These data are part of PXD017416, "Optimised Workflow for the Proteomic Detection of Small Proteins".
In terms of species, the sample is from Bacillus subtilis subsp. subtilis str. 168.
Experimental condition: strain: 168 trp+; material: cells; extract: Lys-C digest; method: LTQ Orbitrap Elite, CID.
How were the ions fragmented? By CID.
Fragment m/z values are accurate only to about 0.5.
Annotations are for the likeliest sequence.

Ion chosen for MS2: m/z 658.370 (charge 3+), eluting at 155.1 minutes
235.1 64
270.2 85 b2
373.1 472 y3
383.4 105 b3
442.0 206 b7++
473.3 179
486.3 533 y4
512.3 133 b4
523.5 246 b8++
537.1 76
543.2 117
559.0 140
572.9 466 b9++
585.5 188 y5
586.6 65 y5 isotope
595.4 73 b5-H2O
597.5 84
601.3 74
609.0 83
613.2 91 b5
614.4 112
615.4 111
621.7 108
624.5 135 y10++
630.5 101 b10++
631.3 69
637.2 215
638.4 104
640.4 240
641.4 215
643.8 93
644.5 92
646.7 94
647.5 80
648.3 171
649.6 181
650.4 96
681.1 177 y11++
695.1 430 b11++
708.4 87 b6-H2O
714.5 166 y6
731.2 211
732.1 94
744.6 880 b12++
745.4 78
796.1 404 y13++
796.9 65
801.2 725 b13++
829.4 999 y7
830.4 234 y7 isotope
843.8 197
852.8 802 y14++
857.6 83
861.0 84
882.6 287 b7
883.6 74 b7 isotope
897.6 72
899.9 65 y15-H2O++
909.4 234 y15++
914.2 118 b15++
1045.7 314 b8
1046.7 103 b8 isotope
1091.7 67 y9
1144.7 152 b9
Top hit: (+43.01)-LILETIRYVDEVIPEK
Posterior probability: 85%
Protein match: Glycerol-3-phosphate cytidylyltransferase (tagD, P27623); Protein's organism: Bacillus subtilis; Precursor neutral mass: 1972.088 Da; Residues whose order the peaks leave open: P14-E15